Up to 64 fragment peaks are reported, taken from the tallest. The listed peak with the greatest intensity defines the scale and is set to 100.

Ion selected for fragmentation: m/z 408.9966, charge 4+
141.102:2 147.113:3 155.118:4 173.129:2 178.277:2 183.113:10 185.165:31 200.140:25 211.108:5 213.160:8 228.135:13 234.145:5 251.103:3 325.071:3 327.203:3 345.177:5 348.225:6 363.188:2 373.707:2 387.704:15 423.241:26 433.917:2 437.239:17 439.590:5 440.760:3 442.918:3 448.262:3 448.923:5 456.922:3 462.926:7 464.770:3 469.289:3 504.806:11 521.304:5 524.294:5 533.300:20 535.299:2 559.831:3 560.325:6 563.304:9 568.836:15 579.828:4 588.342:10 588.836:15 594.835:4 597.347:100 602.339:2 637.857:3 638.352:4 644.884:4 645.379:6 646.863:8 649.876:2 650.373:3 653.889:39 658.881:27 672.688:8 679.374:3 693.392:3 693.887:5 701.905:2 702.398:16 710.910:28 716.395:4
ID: VLNLGQALERRVHK [0.99]
Monoisotopic mass: 1631.9584 Da
Error: -0.6 ppm
Explained intensity: 58%
Bond coverage: 8 of 13
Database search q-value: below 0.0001
Observed mass: 1631.957 Da
Residues the ladder does not order: V1-L2, L8-E9, R10-H13
Fragment annotation:
| m/z | ion |
|---|---|
| 147.113 | y1 |
| 185.165 | a2 |
| 200.140 | internal LN-28 |
| 213.160 | b2 |
| 228.135 | internal LN |
| 327.203 | b3 |
| 348.225 | y5^2 |
| 469.289 | y7^2 |
| 504.806 | y8^2 |
| 559.831 | y9-18^2 |
| 560.325 | y9-17^2 |
| 568.836 | y9^2 |
| 588.342 | y10-18^2 |
| 588.836 | y10-17^2 |
| 597.347 | y10^2 |
| 644.884 | y11-18^2 |
| 645.379 | y11-17^2 |
| 653.889 | y11^2 |
| 679.374 | b7-17 |
| 701.905 | y12-18^2 |
| 702.398 | y12-17^2 |
| 710.910 | y12^2 |

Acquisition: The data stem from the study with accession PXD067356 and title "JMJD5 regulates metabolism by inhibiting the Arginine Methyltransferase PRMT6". Species listed for the study: Homo sapiens and Mus musculus. The sample: genotype: JMJD5 catalytically dead mutant. Proteins were digested with trypsin. Acquisition details: instrument Orbitrap Fusion Lumos, fragmentation HCD.